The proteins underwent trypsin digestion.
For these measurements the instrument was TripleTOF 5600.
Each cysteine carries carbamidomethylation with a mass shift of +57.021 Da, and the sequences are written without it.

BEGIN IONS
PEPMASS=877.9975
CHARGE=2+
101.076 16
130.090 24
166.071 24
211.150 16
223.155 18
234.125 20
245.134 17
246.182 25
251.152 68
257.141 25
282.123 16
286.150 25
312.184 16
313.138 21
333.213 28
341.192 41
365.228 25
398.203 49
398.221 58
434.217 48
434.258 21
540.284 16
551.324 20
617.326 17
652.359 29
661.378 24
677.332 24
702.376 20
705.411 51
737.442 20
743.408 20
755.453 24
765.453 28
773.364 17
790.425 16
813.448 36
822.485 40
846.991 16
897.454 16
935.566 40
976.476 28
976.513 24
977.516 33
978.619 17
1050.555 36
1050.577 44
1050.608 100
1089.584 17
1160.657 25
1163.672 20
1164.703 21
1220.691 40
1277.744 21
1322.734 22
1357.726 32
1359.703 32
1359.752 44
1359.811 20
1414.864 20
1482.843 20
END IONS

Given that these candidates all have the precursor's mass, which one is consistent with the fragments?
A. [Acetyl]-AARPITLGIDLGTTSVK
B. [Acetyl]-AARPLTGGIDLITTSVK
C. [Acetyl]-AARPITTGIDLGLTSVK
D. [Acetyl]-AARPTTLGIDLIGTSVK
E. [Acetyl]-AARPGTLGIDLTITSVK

Select A ([Acetyl]-AARPITLGIDLGTTSVK).

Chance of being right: 0.99
Peak labels:
- b10, 1050.608
- y7, 705.411
- b3, 341.192
- b8, 822.485
- b9, 935.566
- b12, 1220.691
- b7, 765.453
- y3, 333.213
- y2, 246.182
- b13++, 661.378
- y4, 434.258
- b5, 551.324
- b11, 1163.672